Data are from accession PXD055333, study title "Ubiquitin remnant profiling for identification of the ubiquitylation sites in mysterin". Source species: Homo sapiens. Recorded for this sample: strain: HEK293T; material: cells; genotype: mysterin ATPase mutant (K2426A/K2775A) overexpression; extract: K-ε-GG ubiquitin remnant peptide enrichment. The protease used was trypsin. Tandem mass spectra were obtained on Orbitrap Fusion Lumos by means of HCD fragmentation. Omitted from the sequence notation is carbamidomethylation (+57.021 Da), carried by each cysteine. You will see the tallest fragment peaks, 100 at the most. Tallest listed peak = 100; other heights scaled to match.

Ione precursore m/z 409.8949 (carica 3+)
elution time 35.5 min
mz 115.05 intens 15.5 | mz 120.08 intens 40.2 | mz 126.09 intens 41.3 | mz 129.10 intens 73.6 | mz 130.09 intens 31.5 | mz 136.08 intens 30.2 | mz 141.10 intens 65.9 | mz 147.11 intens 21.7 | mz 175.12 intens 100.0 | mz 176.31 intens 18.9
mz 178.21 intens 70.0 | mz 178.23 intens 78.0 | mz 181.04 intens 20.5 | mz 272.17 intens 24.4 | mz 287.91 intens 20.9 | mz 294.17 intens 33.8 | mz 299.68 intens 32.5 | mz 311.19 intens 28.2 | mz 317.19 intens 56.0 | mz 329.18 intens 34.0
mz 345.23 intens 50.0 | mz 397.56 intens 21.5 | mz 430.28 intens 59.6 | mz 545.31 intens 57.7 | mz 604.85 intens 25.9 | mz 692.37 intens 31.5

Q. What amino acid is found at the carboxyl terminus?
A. Arginine (R).

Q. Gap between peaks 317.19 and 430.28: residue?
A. The difference is 113.09, which corresponds to leucine or isoleucine (L/I), residue mass 113.08.

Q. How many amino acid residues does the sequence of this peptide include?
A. Length: 9 residues.

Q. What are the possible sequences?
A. RHK[GG]FDLAAR (99%)

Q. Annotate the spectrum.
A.
F immonium: 120.08
y1: 175.12
b2: 294.17
y3: 317.19
y4: 430.28
y5: 545.31
y6: 692.37